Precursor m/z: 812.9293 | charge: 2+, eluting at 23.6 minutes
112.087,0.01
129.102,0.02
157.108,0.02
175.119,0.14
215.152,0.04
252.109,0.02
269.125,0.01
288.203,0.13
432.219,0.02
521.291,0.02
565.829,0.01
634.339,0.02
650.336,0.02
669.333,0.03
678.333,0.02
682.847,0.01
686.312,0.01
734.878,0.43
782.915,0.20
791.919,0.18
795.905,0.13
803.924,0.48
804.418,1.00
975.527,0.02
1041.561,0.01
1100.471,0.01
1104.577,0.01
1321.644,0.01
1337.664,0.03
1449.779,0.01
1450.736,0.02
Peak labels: imm R-NH3 112.09; y1-H2O 157.11; y1 175.12; b2 252.11; y2 288.20; b4 521.29; b5 650.34; b11(2+) 669.33; p-H2O(2+) 803.92; p-NH3(2+) 804.42; y8 975.53; y9 1104.58; b11 1337.66; b12 1450.74
Proposed sequence: NHLREESSRVELR
Posterior probability: 90%
Share of listed intensity explained: 63%
Bonds covered: 5 of 12
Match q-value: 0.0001
From protein: Zinc finger CCCH domain-containing protein 13 (Zc3h13, E9Q784)
Position in protein: 593-605

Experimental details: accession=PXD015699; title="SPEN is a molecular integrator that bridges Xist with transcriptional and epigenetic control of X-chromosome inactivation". Derived from Mus musculus. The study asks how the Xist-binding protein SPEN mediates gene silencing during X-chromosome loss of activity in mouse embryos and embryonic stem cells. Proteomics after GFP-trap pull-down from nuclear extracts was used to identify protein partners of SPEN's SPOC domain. Sample conditions: material: nuclear extract; extract: GFP-trap immunoprecipitate. Proteins were proteolysed with trypsin. Spectra were recorded on Q Exactive HF-X using HCD fragmentation.